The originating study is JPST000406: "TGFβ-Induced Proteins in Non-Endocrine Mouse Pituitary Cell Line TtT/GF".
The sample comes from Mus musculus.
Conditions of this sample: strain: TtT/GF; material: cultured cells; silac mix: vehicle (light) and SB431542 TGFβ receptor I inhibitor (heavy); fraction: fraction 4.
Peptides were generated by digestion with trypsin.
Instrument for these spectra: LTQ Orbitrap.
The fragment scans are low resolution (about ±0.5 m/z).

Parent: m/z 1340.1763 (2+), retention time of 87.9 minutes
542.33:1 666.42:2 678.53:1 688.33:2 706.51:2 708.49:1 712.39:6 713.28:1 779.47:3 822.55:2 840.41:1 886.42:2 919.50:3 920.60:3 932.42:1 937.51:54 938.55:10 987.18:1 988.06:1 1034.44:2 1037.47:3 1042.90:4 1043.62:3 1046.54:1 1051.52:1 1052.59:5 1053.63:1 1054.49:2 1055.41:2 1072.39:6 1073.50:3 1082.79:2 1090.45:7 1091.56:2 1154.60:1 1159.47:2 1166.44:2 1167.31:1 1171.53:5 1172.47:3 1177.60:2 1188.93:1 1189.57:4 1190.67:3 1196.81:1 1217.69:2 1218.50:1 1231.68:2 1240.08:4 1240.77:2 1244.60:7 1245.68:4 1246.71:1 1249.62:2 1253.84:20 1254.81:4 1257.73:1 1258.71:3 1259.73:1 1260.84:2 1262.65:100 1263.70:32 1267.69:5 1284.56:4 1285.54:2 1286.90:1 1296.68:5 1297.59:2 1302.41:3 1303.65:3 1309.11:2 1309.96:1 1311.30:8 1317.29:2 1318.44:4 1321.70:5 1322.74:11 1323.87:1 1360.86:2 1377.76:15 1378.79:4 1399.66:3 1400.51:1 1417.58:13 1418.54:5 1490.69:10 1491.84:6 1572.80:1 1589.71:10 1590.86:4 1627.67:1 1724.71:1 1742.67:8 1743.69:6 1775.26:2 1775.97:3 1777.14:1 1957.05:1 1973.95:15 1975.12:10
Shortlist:
#1 TVFTEQPTWVIDPIDGTTNFVHR(+6.02) (almost certain, 99%)
Molecular formula: C116[13C]6H181N31O37
Mass error: -2.1 ppm
Source protein: Inositol-1-monophosphatase (Impa1, Q924B0)
Location: 79-101
Taxon: Mus musculus
Order taken from the database: T1-V2, T4-Q6, P7-T8, P13-I14, G16-T17, T18-R23
Peak labels: 779.47: y6 | 919.50: y8-H2O | 937.51: y8 | 938.55: y8+i | 1052.59: y9 | 1053.63: y9+i | 1072.39: b9-H2O | 1090.45: b9 | 1091.56: b9+i | 1166.44: y20^2 | 1171.53: b10-H2O | 1189.57: b10 | 1190.67: b10+i | 1240.08: y21^2 | 1244.60: y11-H2O | 1262.65: y11 | 1263.70: y11+i | 1284.56: b11-H2O | 1302.41: b11 | 1377.76: y12 | 1378.79: y12+i | 1399.66: b12-H2O | 1400.51: b12-H2O+i | 1417.58: b12 | 1418.54: b12+i | 1490.69: y13 | 1491.84: y13+i | 1589.71: y14 | 1590.86: y14+i | 1742.67: b15 | 1743.69: b15+i | 1775.97: y15 | 1777.14: y15+i | 1973.95: y17 | 1975.12: y17+i